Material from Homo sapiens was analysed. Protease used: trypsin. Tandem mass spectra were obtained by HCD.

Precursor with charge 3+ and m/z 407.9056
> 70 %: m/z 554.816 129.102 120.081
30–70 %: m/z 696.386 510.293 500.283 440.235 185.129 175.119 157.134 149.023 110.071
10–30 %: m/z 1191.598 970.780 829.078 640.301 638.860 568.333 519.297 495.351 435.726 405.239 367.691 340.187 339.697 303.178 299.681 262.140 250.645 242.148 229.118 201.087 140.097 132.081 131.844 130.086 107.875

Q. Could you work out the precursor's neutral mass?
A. 1220.695 Da, where the mass equals 3 times (m/z − 1.00728).

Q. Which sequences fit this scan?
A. LAEVIQKHQR (0.99)

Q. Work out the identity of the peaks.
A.
ion	m/z
imm. H	110.071
a(2)	157.134
y(1)	175.119
b(2)	185.129
int AE	201.087
int EV	229.118
int IQ	242.148
y(2)	303.178
y(5)-NH3(2+)	340.187
y(6)(2+)	405.239
y(3)	440.235
y(8)-H2O(2+)	510.293
y(8)(2+)	519.297
y(9)(2+)	554.816
y(4)	568.333
y(5)	696.386

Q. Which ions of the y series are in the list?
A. y1, y2, y3, y4, y5, y6, y8 and y9.

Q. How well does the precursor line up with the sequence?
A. Theoretical m/z 407.9069; mass error -3.3 ppm.

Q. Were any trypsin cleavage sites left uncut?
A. n = 1; after K7.

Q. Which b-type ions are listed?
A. b2.